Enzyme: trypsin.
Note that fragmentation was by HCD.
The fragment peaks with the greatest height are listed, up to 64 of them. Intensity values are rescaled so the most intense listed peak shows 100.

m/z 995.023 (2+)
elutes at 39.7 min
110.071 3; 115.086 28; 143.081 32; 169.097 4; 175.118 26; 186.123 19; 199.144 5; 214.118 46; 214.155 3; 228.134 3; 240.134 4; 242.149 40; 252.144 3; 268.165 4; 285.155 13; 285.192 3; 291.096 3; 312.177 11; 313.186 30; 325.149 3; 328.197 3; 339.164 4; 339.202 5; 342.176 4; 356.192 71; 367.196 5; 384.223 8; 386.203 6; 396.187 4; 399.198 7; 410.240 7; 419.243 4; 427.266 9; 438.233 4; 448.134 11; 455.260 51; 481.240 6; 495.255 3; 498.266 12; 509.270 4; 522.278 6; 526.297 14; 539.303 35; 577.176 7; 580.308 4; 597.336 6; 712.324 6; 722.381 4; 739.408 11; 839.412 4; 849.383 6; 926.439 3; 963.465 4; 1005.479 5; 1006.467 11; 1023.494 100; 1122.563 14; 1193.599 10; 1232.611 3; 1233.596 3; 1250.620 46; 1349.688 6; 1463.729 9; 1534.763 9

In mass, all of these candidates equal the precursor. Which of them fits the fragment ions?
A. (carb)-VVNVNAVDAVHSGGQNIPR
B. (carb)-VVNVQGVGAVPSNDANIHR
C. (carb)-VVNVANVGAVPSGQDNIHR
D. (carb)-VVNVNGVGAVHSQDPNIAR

Choice C ((carb)-VVNVANVGAVPSGQDNIHR).

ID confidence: firm
Ion assignments: 110.071: imm(H), 115.086: a1+, 143.081: b1+, 175.118: y1+, 186.123: int VN-CO, 214.118: int VN, 214.155: a2+, 228.134: int NI, 242.149: b2+, 268.165: int AVP, 285.155: int NVA, 312.177: y2+, 313.186: int VNV, 328.197: a3+, 339.164: b3-NH3+, 342.176: int ANVG, 356.192: b3+, 384.223: int VNVA, 399.198: int NVAN, 427.266: a4+, 438.233: b4-NH3+, 455.260: b4+, 509.270: b5-NH3+, 522.278: y4-NH3+, 526.297: b5+, 539.303: y4+, 722.381: b7-NH3+, 739.408: b7+, 839.412: y7+, 926.439: y8+, 1005.479: y9-H2O+, 1006.467: y9-NH3+, 1023.494: y9+, 1122.563: y10+, 1193.599: y11+, 1232.611: y12-H2O+, 1233.596: y12-NH3+, 1250.620: y12+, 1349.688: y13+, 1463.729: y14+, 1534.763: y15+